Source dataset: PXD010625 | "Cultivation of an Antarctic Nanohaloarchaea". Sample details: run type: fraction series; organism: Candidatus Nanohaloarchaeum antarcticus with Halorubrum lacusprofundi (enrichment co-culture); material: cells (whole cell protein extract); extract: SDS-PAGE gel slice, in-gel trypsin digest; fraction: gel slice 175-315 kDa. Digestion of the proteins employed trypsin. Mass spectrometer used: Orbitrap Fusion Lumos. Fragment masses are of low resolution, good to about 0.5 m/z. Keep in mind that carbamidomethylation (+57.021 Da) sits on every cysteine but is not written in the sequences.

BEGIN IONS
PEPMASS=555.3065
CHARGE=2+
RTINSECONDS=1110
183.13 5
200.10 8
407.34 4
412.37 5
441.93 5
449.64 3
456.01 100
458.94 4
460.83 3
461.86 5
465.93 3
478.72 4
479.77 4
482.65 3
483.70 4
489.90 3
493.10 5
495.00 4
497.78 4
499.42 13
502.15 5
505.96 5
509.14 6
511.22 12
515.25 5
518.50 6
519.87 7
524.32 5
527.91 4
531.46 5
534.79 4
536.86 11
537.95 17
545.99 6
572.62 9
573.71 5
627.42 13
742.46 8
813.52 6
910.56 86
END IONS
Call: AQPADKPVQR
Certainty: 0.99
Modified residues: none
Precursor error: -0.4 ppm
Explained intensity: 61%
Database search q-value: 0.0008
Neutral mass: 1108.598 Da
Peak annotations: 456.01 -> y8²⁺ | 910.56 -> y8 | 627.42 -> y5 | 499.42 -> y4 | 742.46 -> y6 | 200.10 -> b2 | 519.87 -> y9²⁺ | 813.52 -> y7 | 183.13 -> b2-NH3 | 407.34 -> y7²⁺